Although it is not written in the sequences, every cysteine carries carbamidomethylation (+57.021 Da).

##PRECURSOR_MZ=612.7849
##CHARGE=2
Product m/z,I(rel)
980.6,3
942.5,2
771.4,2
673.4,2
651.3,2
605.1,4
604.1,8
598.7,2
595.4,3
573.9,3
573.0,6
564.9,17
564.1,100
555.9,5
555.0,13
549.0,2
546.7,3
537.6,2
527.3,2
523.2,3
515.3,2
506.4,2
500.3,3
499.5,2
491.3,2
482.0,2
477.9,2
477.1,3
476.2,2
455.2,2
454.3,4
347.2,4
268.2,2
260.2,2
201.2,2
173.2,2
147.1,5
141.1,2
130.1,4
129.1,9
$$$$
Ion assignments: no ion series assigned
Candidate peptides: unidentified
Neutral mass: 1223.555 Da

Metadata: Source organism: Homo sapiens. Experimental condition: material: fresh frozen brain tissue; clinical group: normal brain. The peptides were measured on Orbitrap Fusion Lumos. The fragment scans are low resolution (about ±0.5 m/z).